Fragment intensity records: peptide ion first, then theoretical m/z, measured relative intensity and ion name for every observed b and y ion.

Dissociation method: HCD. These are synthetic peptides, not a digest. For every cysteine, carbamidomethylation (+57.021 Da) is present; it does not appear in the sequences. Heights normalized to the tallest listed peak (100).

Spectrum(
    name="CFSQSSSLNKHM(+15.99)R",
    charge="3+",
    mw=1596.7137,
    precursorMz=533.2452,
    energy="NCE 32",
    msms={
    175.1190: (21, "y1"),
    308.1064: (17, "b2"),
    395.1384: (12, "b3"),
    459.2133: (18, "y3"),
    494.7533: (15, "y8++"),
    538.2693: (31, "y9++"),
    602.2986: (15, "y10++"),
    645.8146: (100, "y11++"),
    719.3488: (20, "y12++")
}
)

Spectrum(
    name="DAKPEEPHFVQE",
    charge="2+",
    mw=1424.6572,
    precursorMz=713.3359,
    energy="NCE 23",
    msms={
    148.0604: (1, "y1"),
    187.0713: (2, "b2"),
    276.1190: (34, "y2"),
    315.1663: (23, "b3"),
    375.1874: (14, "y3"),
    412.2191: (2, "b4"),
    452.7116: (10, "b8++"),
    522.2559: (7, "y4"),
    526.2458: (20, "b9++"),
    541.2617: (5, "b5"),
    556.2563: (12, "y9++"),
    575.7800: (30, "b10++"),
    620.3038: (34, "y10++"),
    639.8093: (76, "b11++"),
    655.8224: (38, "y11++"),
    659.3148: (3, "y5"),
    670.3043: (31, "b6"),
    756.3675: (37, "y6"),
    767.3570: (1, "b7"),
    885.4101: (4, "y7"),
    904.4159: (12, "b8"),
    1014.4527: (2, "y8"),
    1051.4844: (13, "b9"),
    1111.5055: (100, "y9"),
    1150.5527: (25, "b10"),
    1239.6005: (1, "y10")
}
)

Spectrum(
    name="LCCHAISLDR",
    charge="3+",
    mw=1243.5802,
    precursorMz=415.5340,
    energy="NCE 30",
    msms={
    175.1190: (54, "y1"),
    274.1220: (6, "b2"),
    286.1094: (19, "b4++"),
    290.1459: (9, "y2"),
    321.6280: (7, "b5++"),
    403.2299: (13, "y3"),
    406.2247: (58, "y7++"),
    434.1526: (2, "b3"),
    478.2281: (2, "b8++"),
    486.2400: (31, "y8++"),
    490.2620: (100, "y4"),
    566.2553: (81, "y9++"),
    571.2115: (11, "b4"),
    603.3461: (66, "y5"),
    642.2487: (21, "b5"),
    674.3832: (87, "y6"),
    811.4421: (45, "y7"),
    971.4727: (2, "y8")
}
)

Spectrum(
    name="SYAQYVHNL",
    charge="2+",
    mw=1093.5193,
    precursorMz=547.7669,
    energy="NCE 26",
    msms={
    132.1019: (1, "y1"),
    246.1448: (3, "y2"),
    251.1026: (63, "b2"),
    322.1397: (15, "b3"),
    383.2037: (32, "y3"),
    387.2007: (2, "y6++"),
    422.7192: (4, "y7++"),
    450.1983: (6, "b4"),
    482.2722: (16, "y4"),
    504.2509: (4, "y8++"),
    613.2617: (3, "b5"),
    645.3355: (38, "y5"),
    712.3301: (1, "b6"),
    773.3940: (25, "y6"),
    844.4312: (100, "y7"),
    1007.4945: (2, "y8")
}
)

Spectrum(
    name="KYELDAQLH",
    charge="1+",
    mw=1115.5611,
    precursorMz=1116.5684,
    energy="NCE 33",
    msms={
    156.0768: (100, "y1"),
    269.1608: (53, "y2"),
    292.1656: (14, "b2"),
    397.2194: (17, "y3"),
    421.2082: (26, "b3"),
    468.2565: (63, "y4"),
    534.2922: (43, "b4"),
    583.2834: (31, "y5"),
    649.3192: (54, "b5"),
    696.3675: (23, "y6"),
    720.3563: (42, "b6"),
    825.4101: (14, "y7"),
    848.4149: (85, "b7"),
    961.4989: (63, "b8"),
    988.4734: (7, "y8")
}
)

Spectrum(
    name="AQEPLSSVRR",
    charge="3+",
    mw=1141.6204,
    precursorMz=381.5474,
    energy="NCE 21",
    msms={
    175.1190: (1, "y1"),
    200.1030: (18, "b2"),
    259.1639: (1, "y4++"),
    302.6799: (1, "y5++"),
    329.1456: (4, "b3"),
    359.2219: (1, "y6++"),
    407.7483: (56, "y7++"),
    472.2696: (100, "y8++"),
    536.2989: (9, "y9++"),
    604.3525: (1, "y5")
}
)

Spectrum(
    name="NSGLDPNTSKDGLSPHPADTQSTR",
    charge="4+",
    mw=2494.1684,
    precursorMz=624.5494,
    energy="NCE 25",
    msms={
    202.0822: (29, "b2"),
    259.1037: (8, "b3"),
    372.1878: (4, "b4"),
    438.2145: (11, "y8++"),
    487.2147: (3, "b5"),
    506.7440: (1, "y9++"),
    537.2692: (2, "y15+++"),
    540.9253: (1, "b16+++"),
    555.2703: (3, "y10++"),
    566.2798: (2, "y16+++"),
    592.3049: (3, "y5"),
    598.7864: (8, "y11++"),
    599.9624: (1, "y17+++"),
    637.9767: (3, "y18+++"),
    670.3276: (77, "y19+++"),
    683.8391: (5, "y13++"),
    707.3318: (2, "y6"),
    708.6699: (45, "y20+++"),
    741.3526: (7, "y14++"),
    742.3548: (2, "b15++"),
    746.3646: (20, "y21+++"),
    765.3718: (100, "y22+++"),
    794.3824: (26, "y23+++"),
    805.4001: (2, "y15++"),
    810.8843: (1, "b16++"),
    848.9161: (1, "y16++"),
    875.4218: (10, "y8"),
    1004.9878: (1, "y19++")
}
)

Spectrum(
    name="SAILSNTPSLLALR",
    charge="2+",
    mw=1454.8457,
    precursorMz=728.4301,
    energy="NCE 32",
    msms={
    159.0764: (15, "b2"),
    175.1190: (10, "y1"),
    272.1605: (100, "b3"),
    288.2030: (6, "y2"),
    359.2401: (12, "y3"),
    385.2445: (17, "b4"),
    385.2502: (17, "y7++"),
    435.7740: (1, "y8++"),
    472.2766: (3, "b5"),
    472.3242: (5, "y4"),
    536.3115: (1, "y10++"),
    585.4083: (2, "y5"),
    586.3195: (1, "b6"),
    592.8535: (1, "y11++"),
    649.3956: (1, "y12++"),
    672.4403: (4, "y6"),
    687.3672: (4, "b7"),
    769.4930: (73, "y7"),
    784.4199: (1, "b8"),
    870.5407: (21, "y8"),
    984.5837: (28, "y9"),
    1071.6157: (64, "y10"),
    1168.6572: (2, "b12"),
    1184.6997: (25, "y11"),
    1281.7413: (1, "b13"),
    1297.7838: (1, "y12")
}
)

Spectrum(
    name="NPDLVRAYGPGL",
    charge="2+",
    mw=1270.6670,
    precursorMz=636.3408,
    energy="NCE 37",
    msms={
    132.1019: (17, "y1"),
    189.1234: (8, "y2"),
    212.1030: (68, "b2"),
    286.1761: (100, "y3"),
    327.1299: (16, "b3"),
    343.1976: (42, "y4"),
    348.1954: (2, "b6++"),
    440.2140: (13, "b4"),
    506.2609: (5, "y5"),
    539.2824: (3, "b5"),
    577.2980: (3, "y6"),
    579.3193: (4, "y11++"),
    695.3835: (14, "b6"),
    733.3992: (56, "y7"),
    766.4206: (10, "b7"),
    832.4676: (88, "y8"),
    929.4839: (19, "b8"),
    945.5516: (88, "y9"),
    986.5054: (28, "b9"),
    1060.5786: (67, "y10"),
    1140.5796: (6, "b11"),
    1157.6313: (6, "y11")
}
)

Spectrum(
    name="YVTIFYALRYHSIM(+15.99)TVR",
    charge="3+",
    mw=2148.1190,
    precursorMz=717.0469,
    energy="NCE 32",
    msms={
    175.1190: (24, "y1"),
    263.1390: (37, "b2"),
    364.1867: (21, "b3"),
    430.2263: (2, "y7++"),
    589.8086: (4, "y9++"),
    635.3545: (2, "y5"),
    646.3506: (6, "y10++"),
    681.8692: (17, "y11++"),
    722.3865: (6, "y6"),
    763.4008: (31, "y12++"),
    836.9351: (73, "y13++"),
    859.4454: (3, "y7"),
    893.4771: (26, "y14++"),
    944.0009: (100, "y15++"),
    993.5351: (10, "y16++"),
    1022.5088: (3, "y8")
}
)